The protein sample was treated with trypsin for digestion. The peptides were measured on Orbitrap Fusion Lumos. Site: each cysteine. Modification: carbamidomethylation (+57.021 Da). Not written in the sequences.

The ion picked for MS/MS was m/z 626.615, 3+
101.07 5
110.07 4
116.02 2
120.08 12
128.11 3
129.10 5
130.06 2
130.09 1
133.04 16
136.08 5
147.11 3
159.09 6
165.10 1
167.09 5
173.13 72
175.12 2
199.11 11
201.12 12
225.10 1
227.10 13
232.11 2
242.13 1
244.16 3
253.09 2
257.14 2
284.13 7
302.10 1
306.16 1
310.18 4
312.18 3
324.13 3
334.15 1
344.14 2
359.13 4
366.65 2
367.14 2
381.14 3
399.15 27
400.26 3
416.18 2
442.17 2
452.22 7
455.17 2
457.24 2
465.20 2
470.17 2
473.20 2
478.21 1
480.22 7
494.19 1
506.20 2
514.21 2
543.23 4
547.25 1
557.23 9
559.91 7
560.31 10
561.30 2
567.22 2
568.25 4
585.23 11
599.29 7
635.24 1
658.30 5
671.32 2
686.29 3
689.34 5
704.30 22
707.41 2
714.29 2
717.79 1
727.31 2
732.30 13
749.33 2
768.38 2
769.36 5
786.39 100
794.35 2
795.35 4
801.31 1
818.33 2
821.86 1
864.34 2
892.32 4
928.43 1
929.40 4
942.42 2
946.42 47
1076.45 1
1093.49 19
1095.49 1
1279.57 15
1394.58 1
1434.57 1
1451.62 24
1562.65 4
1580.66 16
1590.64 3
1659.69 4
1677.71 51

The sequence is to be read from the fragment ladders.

Precursor m/z 626.615 at 3+ works out to 1876.823 Da neutral mass.

Reading the y ions from the C-terminus, with water plus a proton (19.018) as the start:
y1 147.11: +128.09 = K
y2 244.16: +97.05 = P
y3 400.26: +156.10 = R
y5 689.34: +289.08 = maybe C(+57.02) + E; order not shown
y6 786.39: +97.05 = P
y7 946.42: +160.03 = C(+57.02)
y8 1093.49: +147.07 = F
y9 1279.57: +186.08 = W
y11 1451.62: +172.05 = maybe D + G; order not shown
y12 1580.66: +129.04 = E
y13 1677.71: +97.05 = P
Subtract the last y ion from the whole peptide (MH+): 200.12 = maybe L/I + S, or T + V; order not shown

Partial sequence: {200.12}PE{172.05}WFCP{289.08}RPK.

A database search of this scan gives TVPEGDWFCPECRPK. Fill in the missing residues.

- TV: calculated 200.116, observed 200.12
- GD: calculated 172.048, observed 172.05
- EC[+57.0215]: calculated 289.073, observed 289.08
Total: 1876.824 Da calculated, 1876.823 Da from the precursor.

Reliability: 99%
What each peak is:
120.08: imm. F
129.10: y1-H2O
130.09: y1-NH3
133.04: imm. C(cam)
147.11: y1
159.09: imm. W
173.13: a2
199.11: internal PE-CO
201.12: b2
227.10: internal PE
244.16: y2
306.16: internal WF-CO
334.15: internal WF
359.13: internal GDW
399.15: internal PEGD
400.26: y3
465.20: y7-NH3++
494.19: internal WFC
506.20: internal GDWF
543.23: internal PECR
547.25: y8++
559.91: y13+++
585.23: internal PEGDW
689.34: y5
732.30: internal PEGDWF
768.38: y6-H2O
769.36: y6-NH3
786.39: y6
929.40: y7-NH3
946.42: y7
1093.49: y8
1279.57: y9
1451.62: y11
1562.65: y12-H2O
1580.66: y12
1659.69: y13-H2O
1677.71: y13